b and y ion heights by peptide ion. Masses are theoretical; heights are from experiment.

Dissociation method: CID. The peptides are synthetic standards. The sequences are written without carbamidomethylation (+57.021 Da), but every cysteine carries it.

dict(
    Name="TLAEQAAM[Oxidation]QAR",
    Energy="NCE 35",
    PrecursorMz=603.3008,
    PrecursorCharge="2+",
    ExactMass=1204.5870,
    mz=[791.38, 663.32, 592.29, 521.25, 374.21, 1031.48, 415.22, 920.43, 543.28, 832.39, 496.23, 685.35, 460.72, 614.31, 246.16, 960.45, 396.20, 552.78, 215.14, 286.18, 175.12, 296.65, 332.17],
    intensity=[999, 916, 749, 721, 527, 500, 444, 416, 389, 361, 333, 305, 278, 278, 250, 222, 111, 111, 83, 83, 55, 28, 28],
    ion=["y7", "y6", "y5", "y4", "y3", "b10", "b4", "y8", "b5", "b8", "y9 2+", "b7", "y8 2+", "b6", "y2", "b9", "y7 2+", "y10 2+", "b2", "b3", "y1", "y5 2+", "y6 2+"]
)

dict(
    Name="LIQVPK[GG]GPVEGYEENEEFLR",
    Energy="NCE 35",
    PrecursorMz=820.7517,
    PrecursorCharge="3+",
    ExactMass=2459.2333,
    mz=[1003.98, 1117.54, 355.23, 1053.51, 454.30, 936.44, 1065.48, 435.27, 564.31, 707.81, 793.49, 807.40, 834.38, 693.36, 805.87, 955.45, 1143.57, 1285.57],
    intensity=[999, 150, 90, 70, 60, 30, 30, 20, 20, 20, 20, 20, 20, 10, 10, 10, 10, 10],
    ion=["y16 2+", "y18 2+", "b3", "y17 2+", "b4", "y7", "y8", "y3", "y4", "y11 2+", "b6", "y6", "y14 2+", "y5", "y13 2+", "y15 2+", "b19 2+", "y10"]
)

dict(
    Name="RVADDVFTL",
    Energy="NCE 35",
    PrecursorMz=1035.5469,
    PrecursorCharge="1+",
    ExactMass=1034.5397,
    mz=[557.27, 442.24, 904.45, 656.34, 803.40, 327.21],
    intensity=[999, 689, 200, 90, 80, 50],
    ion=["b5", "b4", "b8", "b6", "b7", "b3"]
)

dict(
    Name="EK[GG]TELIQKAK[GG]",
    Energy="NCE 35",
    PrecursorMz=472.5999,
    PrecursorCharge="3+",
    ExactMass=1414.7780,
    mz=[588.35, 460.29, 351.22, 715.36, 294.68, 414.73, 332.19, 701.43, 261.16, 407.76, 578.32, 828.45, 358.18, 522.81, 372.19, 602.28, 643.88, 230.65, 478.76, 542.80, 956.50],
    intensity=[999, 460, 300, 260, 200, 170, 100, 100, 80, 70, 50, 50, 30, 30, 20, 20, 20, 10, 10, 10, 10],
    ion=["y4", "y3", "y5 2+", "b5", "y4 2+", "b6 2+", "y2", "y5", "y1", "y6 2+", "b9 2+", "b6", "b5 2+", "y8 2+", "b2", "b4", "y9 2+", "y3 2+", "b7 2+", "b8 2+", "b7"]
)

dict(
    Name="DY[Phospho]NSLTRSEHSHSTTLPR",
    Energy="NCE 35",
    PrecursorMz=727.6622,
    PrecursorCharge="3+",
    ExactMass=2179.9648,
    mz=[674.38, 754.88, 811.44, 587.35, 509.21, 642.26, 898.47, 518.27, 685.77, 704.36, 406.22, 911.96, 1146.45, 449.74, 486.30, 854.94, 560.14, 626.31, 272.17, 473.11, 754.30, 797.82, 848.34, 930.37, 1283.51, 359.06, 385.26, 573.73, 582.79, 673.22, 774.27, 955.41, 1035.53],
    intensity=[999, 595, 571, 405, 381, 309, 309, 285, 285, 285, 167, 167, 167, 143, 143, 143, 119, 119, 95, 95, 95, 95, 95, 95, 95, 71, 71, 71, 71, 71, 48, 48, 48],
    ion=["y6", "y13 2+", "y7", "y5", "b8 2+", "b10 2+", "y8", "y9 2+", "b11 2+", "y12 2+", "y7 2+", "y16 2+", "b9", "y8 2+", "y4", "y15 2+", "b4", "y11 2+", "y2", "b3", "b12 2+", "b13 2+", "b14 2+", "b7", "b10", "b2", "y3", "b9 2+", "y10 2+", "b5", "b6", "b16 2+", "y9"]
)

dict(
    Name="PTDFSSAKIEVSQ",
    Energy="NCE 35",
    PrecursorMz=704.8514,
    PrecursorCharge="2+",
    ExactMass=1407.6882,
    mz=[1175.59, 948.50, 1262.63, 1076.53, 631.82, 861.47, 947.48, 1210.59, 234.11, 774.44, 1095.57, 314.13, 834.40, 575.30, 588.30, 461.20, 548.24, 462.22, 333.18, 635.27, 1311.64, 474.25, 656.33, 417.70, 474.75, 538.77],
    intensity=[999, 629, 579, 450, 430, 430, 300, 280, 270, 260, 240, 230, 230, 200, 200, 190, 170, 100, 90, 90, 50, 40, 30, 20, 20, 20],
    ion=["b11", "y9", "b12", "b10", "b12 2+", "y8", "b9", "y11", "y2", "y7", "y10", "b3", "b8", "y5", "b11 2+", "b4", "b5", "y4", "y3", "b6", "y12", "b9 2+", "y12 2+", "b8 2+", "y9 2+", "b10 2+"]
)

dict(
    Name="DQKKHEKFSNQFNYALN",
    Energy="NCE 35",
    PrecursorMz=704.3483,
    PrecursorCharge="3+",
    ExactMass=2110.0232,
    mz=[989.99, 933.45, 897.93, 934.48, 816.40, 759.38, 246.14, 621.81, 685.84, 564.79, 637.34, 806.38],
    intensity=[999, 669, 140, 120, 70, 40, 30, 30, 30, 10, 10, 10],
    ion=["b16 2+", "b15 2+", "b14 2+", "y15 2+", "b13 2+", "b12 2+", "y2", "b10 2+", "b11 2+", "b9 2+", "b5", "y13 2+"]
)

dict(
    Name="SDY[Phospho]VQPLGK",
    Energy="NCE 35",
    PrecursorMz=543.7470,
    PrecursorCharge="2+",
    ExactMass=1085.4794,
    mz=[414.27, 446.10, 673.22, 884.43, 641.40, 883.36, 204.13, 500.23, 203.07, 317.22, 940.38, 770.28],
    intensity=[999, 420, 410, 240, 160, 130, 90, 50, 40, 20, 20, 10],
    ion=["y4", "b3", "b5", "y7", "y6", "b7", "y2", "y8 2+", "b2", "y3", "b8", "b6"]
)